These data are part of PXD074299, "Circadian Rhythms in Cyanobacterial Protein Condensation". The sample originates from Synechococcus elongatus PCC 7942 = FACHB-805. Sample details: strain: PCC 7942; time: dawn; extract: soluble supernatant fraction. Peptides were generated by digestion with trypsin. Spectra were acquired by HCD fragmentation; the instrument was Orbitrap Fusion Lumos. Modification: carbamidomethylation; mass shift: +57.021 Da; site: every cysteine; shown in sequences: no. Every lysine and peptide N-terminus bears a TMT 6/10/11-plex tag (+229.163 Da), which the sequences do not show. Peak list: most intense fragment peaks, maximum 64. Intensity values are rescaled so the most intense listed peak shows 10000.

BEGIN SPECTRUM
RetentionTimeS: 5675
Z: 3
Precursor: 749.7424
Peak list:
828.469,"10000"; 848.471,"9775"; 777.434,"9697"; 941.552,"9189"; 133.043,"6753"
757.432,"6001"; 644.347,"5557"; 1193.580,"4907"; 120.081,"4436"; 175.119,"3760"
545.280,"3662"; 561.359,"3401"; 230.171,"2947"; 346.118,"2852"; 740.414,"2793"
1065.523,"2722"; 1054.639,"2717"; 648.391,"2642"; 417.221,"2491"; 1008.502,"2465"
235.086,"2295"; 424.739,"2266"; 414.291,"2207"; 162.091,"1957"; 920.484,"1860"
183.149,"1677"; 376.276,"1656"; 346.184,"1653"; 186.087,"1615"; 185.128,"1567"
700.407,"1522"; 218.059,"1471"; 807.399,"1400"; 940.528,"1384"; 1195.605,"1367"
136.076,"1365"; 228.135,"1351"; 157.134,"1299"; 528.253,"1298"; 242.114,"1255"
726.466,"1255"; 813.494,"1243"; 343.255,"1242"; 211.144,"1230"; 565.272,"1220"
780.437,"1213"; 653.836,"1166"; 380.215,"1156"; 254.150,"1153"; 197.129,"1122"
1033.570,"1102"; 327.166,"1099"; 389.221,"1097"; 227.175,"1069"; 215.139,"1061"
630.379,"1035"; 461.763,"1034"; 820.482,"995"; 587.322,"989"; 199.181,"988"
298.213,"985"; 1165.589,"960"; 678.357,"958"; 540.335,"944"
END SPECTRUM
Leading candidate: LAFSEACGQILALVQAGNR 99%
Mods: only the fixed ones; Elemental formula: C95[13C]4H164N27[15N]O29S; Protein: Methionine--tRNA ligase (metG, Q31P47); Residues: 407-425; Precursor neutral mass: 2246.205 Da
What each peak is:
Imm-F 120.081
Imm-C(cam) 133.043
int LA-CO 157.134
y1 175.119
int LA 185.128
int GQ 186.087
int IL-CO 199.181
int CG 218.059
int IL 227.175
int VQ 228.135
tag ion 230.171
int ILA 298.213
b1 343.255
int CGQ 346.118
y3 346.184
b2 414.291
y4 417.221
y5-NH3 528.253
y5 545.280
b3 561.359
b4-H2O 630.379
y6 644.347
b4 648.391
y7 757.432
b5 777.434
a6 820.482
y8 828.469
b6 848.471
y9 941.552
b7 1008.502
y10 1054.639
b8 1065.523
a9 1165.589
b9 1193.580